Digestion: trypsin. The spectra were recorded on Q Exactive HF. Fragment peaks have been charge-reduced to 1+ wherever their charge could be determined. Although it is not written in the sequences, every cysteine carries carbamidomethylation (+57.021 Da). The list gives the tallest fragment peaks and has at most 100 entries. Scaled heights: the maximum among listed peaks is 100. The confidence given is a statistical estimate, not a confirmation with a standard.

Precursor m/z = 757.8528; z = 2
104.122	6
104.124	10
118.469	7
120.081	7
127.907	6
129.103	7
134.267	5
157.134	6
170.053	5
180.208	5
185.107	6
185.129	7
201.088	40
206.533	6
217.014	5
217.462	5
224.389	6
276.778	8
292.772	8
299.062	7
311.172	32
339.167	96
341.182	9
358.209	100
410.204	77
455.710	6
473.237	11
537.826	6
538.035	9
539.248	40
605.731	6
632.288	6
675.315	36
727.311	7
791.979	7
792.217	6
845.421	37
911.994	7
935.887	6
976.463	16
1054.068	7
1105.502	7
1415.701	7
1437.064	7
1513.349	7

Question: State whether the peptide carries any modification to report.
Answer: The answer is yes: cyclisation to pyroglutamate on the N-terminus.

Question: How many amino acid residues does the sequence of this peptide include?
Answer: Its length is 14 residues.

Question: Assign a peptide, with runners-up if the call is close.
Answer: [-17.0265]-QNLAEMGLAMDPNK, near certain, 99%

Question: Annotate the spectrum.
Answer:
| m/z | ion |
|---|---|
| 358.21 | y3 |
| 473.24 | y4 |
| 675.32 | y6 |
| 845.42 | y8 |
| 976.46 | y9 |
| 1105.50 | y10 |
| 339.17 | b3 |
| 410.20 | b4 |
| 539.25 | b5 |
| 727.31 | b7 |
| 129.10 | y1-18 |
| 341.18 | y3-17 |
| 311.17 | a3 |
| 157.13 | internal LA-28 |
| 185.13 | internal LA |
| 201.09 | internal AE |

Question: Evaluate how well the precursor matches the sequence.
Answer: The error is +0.4 ppm relative to the theoretical m/z of 757.8525.

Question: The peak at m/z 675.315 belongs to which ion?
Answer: Assignment for m/z 675.315: y6, i.e. the last 6 residues (AMDPNK), charge 1+.

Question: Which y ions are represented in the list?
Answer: y3, y4, y6, y8, y9 and y10.